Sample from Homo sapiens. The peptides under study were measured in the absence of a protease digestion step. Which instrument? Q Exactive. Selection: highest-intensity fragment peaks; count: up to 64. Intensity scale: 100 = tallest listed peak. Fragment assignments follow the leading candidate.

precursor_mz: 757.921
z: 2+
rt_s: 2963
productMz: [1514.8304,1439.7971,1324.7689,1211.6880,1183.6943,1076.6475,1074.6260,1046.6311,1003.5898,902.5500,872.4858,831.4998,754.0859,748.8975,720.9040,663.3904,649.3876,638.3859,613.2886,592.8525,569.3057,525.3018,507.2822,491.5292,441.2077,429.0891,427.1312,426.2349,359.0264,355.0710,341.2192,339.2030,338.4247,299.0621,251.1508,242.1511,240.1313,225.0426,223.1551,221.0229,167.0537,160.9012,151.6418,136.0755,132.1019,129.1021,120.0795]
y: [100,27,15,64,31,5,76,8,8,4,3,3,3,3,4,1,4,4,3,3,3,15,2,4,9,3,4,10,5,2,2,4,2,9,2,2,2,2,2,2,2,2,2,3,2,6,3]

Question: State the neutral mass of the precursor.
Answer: The calculation (m/z − 1.00728) × 2 returns 1513.827 Da.

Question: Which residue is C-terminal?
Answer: G = glycine.

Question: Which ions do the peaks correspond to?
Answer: y(4)+ (441.2077), y(6)+ +TA (613.2886), b(7)+ (831.4998), b(8)+ +A (902.5500), b(9)+ +T (1003.5898), b(10)+ +A (1074.6260), b(11)+ +H (1211.6880), b(12)+ +I (1324.7689), b(13)+ +D (1439.7971), a(10)+ (1046.6311), a(11)+ (1183.6943), precursor+ (1514.8304), int(HI-CO) (223.1551), int(HI) (251.1508), immonium Y (136.0755)

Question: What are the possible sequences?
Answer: LSVVRYLATAHIDG [99%]